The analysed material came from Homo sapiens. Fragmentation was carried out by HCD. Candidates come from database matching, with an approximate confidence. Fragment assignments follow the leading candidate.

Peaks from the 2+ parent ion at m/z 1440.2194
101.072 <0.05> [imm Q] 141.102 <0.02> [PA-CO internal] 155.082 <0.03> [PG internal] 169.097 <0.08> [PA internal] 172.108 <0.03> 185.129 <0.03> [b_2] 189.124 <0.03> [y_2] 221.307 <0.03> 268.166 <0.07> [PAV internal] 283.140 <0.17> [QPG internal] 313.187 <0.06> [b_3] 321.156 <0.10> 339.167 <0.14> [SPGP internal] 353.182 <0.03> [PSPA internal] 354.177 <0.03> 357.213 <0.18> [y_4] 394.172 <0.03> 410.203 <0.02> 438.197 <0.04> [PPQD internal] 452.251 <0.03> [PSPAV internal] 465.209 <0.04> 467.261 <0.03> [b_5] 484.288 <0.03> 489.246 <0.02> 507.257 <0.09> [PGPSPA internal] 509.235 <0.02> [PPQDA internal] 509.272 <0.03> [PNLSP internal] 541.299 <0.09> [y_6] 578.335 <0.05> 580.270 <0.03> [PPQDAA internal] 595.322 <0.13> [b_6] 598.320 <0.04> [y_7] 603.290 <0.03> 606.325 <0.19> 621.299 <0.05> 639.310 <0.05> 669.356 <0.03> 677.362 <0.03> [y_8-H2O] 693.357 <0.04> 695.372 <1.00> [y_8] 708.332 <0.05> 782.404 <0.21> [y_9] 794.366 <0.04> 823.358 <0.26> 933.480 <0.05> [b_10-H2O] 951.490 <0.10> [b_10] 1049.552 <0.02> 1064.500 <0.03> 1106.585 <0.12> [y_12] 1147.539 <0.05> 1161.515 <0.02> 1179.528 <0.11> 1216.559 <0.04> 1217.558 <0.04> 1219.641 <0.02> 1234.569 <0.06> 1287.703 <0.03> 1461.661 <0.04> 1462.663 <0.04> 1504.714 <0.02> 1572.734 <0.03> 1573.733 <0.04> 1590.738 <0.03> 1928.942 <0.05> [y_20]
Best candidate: ALQPGQPGTTPPQDAAQDPNLSPGPSPAVA
Conf.: 90%
Molecular formula: C124H195N35O44
Matched intensity: 63%
Bonds covered: 12 of 29
Order not fixed by the main ion series: A1-L2, P4-G5, P7-T10, P11-D18, P19-L21, P25-S26, P27-A28, V29-A30